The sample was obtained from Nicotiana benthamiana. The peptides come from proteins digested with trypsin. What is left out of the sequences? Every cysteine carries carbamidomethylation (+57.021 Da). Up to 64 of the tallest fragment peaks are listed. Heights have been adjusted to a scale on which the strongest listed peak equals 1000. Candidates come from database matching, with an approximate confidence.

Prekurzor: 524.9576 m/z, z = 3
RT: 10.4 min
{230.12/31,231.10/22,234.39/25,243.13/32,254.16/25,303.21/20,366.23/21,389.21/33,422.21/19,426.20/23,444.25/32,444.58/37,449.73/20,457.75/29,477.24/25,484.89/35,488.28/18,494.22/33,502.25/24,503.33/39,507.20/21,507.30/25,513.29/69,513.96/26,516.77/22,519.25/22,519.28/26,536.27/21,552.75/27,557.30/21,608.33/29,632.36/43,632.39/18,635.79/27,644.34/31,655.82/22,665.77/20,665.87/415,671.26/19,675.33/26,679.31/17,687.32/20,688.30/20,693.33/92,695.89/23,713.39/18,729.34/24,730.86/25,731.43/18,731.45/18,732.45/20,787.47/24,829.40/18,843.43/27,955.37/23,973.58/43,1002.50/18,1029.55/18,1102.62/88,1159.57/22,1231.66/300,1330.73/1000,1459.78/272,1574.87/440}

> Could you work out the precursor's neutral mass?
It comes to 1571.851 Da, via (m/z − 1.00728) × 3.

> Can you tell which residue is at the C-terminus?
That is arginine (R).

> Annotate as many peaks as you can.
| m/z | ion |
|---|---|
| 243.13 | b2 |
| 303.21 | y2 |
| 366.23 | y6 2+ |
| 444.25 | y11 3+ |
| 444.58 | y11 3+ 13C |
| 503.33 | y4 |
| 519.28 | parent-NH3 3+ |
| 665.87 | y11 2+ |
| 973.58 | y8 |
| 1102.62 | y9 |
| 1231.66 | y10 |
| 1330.73 | y11 |
| 1459.78 | y12 |

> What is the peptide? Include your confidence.
LEVEENKVESIKR
Confidence: very strong, 99%